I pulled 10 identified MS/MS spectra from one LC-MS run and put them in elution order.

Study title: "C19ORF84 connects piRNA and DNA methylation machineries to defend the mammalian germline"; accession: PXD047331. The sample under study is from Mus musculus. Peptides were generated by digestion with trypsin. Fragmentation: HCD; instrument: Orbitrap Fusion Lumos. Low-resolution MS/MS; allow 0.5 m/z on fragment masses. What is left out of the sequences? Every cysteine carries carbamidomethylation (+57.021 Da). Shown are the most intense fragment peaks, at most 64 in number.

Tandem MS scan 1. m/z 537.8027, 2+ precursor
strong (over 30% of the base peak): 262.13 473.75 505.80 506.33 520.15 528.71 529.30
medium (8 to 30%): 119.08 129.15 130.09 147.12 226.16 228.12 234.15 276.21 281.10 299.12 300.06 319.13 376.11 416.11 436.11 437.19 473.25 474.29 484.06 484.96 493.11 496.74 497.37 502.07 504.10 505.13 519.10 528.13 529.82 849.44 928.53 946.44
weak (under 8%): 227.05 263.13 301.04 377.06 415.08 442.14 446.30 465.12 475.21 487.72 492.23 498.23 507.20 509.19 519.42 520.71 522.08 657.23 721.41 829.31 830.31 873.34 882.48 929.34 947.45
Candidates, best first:
  KPQVM(+15.99)AGTVK, 99%
Modifications: oxidation on M5; Precursor error: +0.5 ppm; Measured neutral mass: 1073.591 Da; Residues the ladder does not order: V4-T8
Marked peaks:
528.71 prec-H2O²⁺
473.75 y9²⁺
946.44 y9
129.15 y1-H2O
147.12 y1
928.53 b9
226.16 b2
849.44 y8
436.11 b4-NH3
228.12 y2-H2O
721.41 y7
929.34 b9 isotope
947.45 y9 isotope
829.31 b8

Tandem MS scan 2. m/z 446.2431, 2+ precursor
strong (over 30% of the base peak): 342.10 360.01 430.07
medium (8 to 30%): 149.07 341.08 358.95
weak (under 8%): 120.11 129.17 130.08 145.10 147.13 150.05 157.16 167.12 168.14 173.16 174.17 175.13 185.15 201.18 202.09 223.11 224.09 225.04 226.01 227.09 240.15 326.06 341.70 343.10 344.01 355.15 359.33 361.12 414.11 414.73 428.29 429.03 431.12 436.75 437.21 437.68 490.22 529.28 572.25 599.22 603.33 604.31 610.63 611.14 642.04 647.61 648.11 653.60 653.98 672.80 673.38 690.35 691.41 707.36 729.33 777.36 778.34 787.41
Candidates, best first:
  NSSIETLK, 90%
Modifications: none; Precursor error: +0.8 ppm; Measured neutral mass: 890.472 Da; Residues the ladder does not order: N1-S2, I4-L7
Marked peaks:
690.35 y6
129.17 y1-H2O
147.13 y1
437.21 prec-H2O²⁺
603.33 y5
691.41 y6 isotope

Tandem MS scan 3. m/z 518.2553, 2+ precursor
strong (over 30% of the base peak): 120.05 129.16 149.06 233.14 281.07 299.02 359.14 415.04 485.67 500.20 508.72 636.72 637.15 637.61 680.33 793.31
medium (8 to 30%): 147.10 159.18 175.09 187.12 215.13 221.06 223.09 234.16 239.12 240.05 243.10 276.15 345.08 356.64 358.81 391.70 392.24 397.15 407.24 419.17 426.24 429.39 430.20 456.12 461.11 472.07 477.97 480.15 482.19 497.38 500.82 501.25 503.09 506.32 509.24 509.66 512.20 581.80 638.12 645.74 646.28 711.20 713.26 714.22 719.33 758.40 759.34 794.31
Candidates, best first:
  ELLEQM(+15.99)EK, 90%
Modifications: oxidation on M6; Precursor error: +0.6 ppm; Measured neutral mass: 1034.496 Da; Residues the ladder does not order: E1-L2, E4-M6
Marked peaks:
129.16 y1-H2O
680.33 y5
793.31 y6
509.24 prec-H2O²⁺
276.15 y2
215.13 a2
794.31 y6 isotope
243.10 b2
147.10 y1

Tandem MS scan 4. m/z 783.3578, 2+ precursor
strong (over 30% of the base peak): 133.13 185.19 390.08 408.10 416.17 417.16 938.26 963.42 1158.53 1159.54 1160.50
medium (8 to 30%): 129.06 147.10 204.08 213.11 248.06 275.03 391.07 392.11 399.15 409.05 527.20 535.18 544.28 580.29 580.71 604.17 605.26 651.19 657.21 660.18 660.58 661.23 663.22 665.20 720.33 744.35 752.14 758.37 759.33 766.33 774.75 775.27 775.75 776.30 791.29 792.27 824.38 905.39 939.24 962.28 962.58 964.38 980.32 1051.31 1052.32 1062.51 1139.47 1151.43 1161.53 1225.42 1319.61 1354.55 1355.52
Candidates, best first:
  CSCPVGFTLQPDGK, 99%
Modifications: only the fixed ones; Precursor error: -0.2 ppm; Measured neutral mass: 1564.701 Da; Residues the ladder does not order: C1-S2, P4-V5, P11-D12
Marked peaks:
416.17 y4
1158.53 y11
390.08 b3-H2O
133.13 a1
408.10 b3
147.10 y1
527.20 y5-NH3
604.17 b5
204.08 y2
661.23 b6
962.58 y9
657.21 y6
758.37 y7
391.07 b3-H2O isotope
248.06 b2
399.15 y4-NH3
129.06 y1-H2O
905.39 y8
544.28 y5

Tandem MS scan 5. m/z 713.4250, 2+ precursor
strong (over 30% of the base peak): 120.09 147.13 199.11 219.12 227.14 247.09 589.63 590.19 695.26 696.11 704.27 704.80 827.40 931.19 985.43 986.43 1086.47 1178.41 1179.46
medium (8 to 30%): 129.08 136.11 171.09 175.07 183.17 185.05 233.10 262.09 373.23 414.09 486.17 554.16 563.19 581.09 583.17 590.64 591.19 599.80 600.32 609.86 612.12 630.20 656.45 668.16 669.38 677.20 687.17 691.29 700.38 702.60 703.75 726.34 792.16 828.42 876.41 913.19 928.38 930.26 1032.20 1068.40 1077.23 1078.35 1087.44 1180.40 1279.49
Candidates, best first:
  LLLTGTPIQNSLR, 99%
Modifications: none; Precursor error: +0.2 ppm; Measured neutral mass: 1424.835 Da; Residues the ladder does not order: P7-L12
Marked peaks:
827.40 y7
704.80 prec-H2O²⁺
227.14 b2
985.43 y9
1086.47 y10
986.43 y9 isotope
199.11 a2
1087.44 y10 isotope
600.32 y11²⁺ or y5-NH3
828.42 y7 isotope
414.09 y7²⁺
928.38 y8
175.07 y1

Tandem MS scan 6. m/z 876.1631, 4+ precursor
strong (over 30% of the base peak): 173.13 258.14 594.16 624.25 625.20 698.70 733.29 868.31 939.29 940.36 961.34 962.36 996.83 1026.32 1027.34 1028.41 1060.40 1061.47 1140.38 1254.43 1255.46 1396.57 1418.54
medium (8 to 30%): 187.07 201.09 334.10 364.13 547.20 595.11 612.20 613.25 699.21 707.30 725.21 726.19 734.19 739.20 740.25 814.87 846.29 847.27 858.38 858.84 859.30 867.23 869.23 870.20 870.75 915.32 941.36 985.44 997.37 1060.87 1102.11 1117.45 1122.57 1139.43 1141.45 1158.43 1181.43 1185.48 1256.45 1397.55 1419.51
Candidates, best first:
  TVYTGIDHHWKDPVFATCGQQVDIWDEQR, 90%
Modifications: only the fixed ones; Precursor error: +0.7 ppm; Measured neutral mass: 3500.623 Da; Residues the ladder does not order: T1-V2, T4-T17, C18-Q21, D26-R29
Marked peaks:
961.34 y7
733.29 y5
1060.40 y8
173.13 a2
962.36 y7 isotope
846.29 y6
734.19 y5 isotope
814.87 b21³⁺
201.09 b2
364.13 b3
985.44 b17²⁺
847.27 y6 isotope
547.20 y4

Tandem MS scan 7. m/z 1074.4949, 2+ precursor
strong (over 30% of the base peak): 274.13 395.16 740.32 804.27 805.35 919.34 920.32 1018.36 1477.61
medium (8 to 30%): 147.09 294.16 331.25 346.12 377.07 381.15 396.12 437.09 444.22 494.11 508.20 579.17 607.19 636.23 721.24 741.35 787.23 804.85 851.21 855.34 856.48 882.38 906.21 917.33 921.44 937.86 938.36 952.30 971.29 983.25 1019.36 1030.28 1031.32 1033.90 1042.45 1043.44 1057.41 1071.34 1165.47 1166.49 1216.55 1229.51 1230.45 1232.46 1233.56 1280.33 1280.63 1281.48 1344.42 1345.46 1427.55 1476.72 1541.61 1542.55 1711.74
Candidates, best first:
  LCYGLNM(+15.99)DFVDPAQITM(+15.99)K, 99%
Modifications: oxidation on M7 and oxidation on M17; Precursor error: +0.7 ppm; Measured neutral mass: 2146.975 Da; Residues the ladder does not order: L1-C2, P12-A13
Marked peaks:
804.27 y7
919.34 y8
395.16 y3
920.32 y8 isotope
274.13 b2
1018.36 y9
1541.61 y13
1542.55 y13 isotope
508.20 y4
494.11 b4
1165.47 y10
147.09 y1
1427.55 y12
636.23 y5
938.36 y16²⁺
1229.51 b10
579.17 a5
1166.49 y10 isotope
983.25 b8
1344.42 b11
396.12 y3 isotope
1711.74 y15
721.24 b6
294.16 y2
1019.36 y9 isotope
1280.63 y11
1230.45 b10 isotope
607.19 b5
787.23 y7-NH3
377.07 y3-H2O
851.21 b7-NH3
437.09 b3

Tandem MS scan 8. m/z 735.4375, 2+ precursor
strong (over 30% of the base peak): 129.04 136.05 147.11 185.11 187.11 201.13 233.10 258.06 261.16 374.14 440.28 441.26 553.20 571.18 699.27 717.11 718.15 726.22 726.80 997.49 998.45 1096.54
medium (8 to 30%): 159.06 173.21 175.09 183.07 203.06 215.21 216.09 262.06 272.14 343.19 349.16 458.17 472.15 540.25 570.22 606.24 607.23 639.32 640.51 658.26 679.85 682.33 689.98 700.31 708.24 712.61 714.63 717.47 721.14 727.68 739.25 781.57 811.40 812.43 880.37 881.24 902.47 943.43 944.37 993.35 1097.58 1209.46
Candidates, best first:
  IFIVSVEELPPVK, 99%
Modifications: none; Precursor error: +4.3 ppm; Measured neutral mass: 1468.860 Da; Residues the ladder does not order: I1-F2, S5-V6, P11-V12
Marked peaks:
147.11 y1
440.28 y4
261.16 b2
997.49 y9
1096.54 y10
726.22 prec-H2O²⁺
374.14 b3
233.10 a2
553.20 y5
998.45 y9 isotope
129.04 y1-H2O
811.40 y7
1097.58 y10 isotope
1209.46 y11
682.33 y6
343.19 y3

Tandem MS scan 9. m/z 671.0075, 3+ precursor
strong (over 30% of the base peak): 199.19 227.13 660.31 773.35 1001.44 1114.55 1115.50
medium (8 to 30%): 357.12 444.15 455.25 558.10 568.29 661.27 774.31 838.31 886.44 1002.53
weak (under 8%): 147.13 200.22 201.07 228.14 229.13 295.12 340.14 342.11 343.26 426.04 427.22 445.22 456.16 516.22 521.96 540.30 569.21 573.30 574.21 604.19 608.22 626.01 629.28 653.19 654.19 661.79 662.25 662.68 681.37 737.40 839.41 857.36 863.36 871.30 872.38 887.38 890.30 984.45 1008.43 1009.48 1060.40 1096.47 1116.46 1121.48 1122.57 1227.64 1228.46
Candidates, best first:
  EGTIGDM(+15.99)AVLGITESFQVK, 90%
Modifications: oxidation on M7; Precursor error: +1.3 ppm; Measured neutral mass: 2010.001 Da; Residues the ladder does not order: E1-D6, M7-V9, S15-V18
Marked peaks:
773.35 b8-H2O
774.31 b8-H2O isotope
838.31 y7
357.12 y3-NH3
1008.43 y9
573.30 b6
147.13 y1
1121.48 y10
872.38 b9-H2O
1009.48 y9 isotope
890.30 b9
839.41 y7 isotope
608.22 y5
737.40 y6
1122.57 y10 isotope
1060.40 b11
574.21 b6 isotope

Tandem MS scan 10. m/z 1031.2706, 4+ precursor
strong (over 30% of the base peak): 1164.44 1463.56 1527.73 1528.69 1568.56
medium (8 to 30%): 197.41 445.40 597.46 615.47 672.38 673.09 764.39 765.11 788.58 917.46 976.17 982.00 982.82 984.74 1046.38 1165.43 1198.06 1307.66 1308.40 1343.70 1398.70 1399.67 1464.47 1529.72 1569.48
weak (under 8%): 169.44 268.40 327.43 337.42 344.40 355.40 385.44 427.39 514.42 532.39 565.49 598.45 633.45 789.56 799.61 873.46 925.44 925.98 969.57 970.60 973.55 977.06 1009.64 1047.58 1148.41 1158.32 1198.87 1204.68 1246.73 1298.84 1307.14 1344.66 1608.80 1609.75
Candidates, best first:
  STPVFTPGSLPIPSQPEFSHDIFIPSPSLEEPSDDVKK, 90%
Modifications: none; Precursor error: +0.3 ppm; Measured neutral mass: 4121.053 Da; Residues the ladder does not order: S1-F5, P7-L10, P11-I12, P13-Q15, P16-I24, P25-S26, P27-L29, P32-K38
Marked peaks:
1463.56 y26²⁺
1527.73 y14
1568.56 y28²⁺
1528.69 y14 isotope
976.17 y26³⁺
1046.38 y9
788.58 y7
764.39 y14²⁺
615.47 b6-H2O
672.38 y12²⁺
1343.70 y12
917.46 y8
633.45 b6
514.42 b5-H2O
789.56 y7 isotope
1344.66 y12 isotope
1307.14 y23²⁺
532.39 b5
969.57 b10-H2O
1047.58 y9 isotope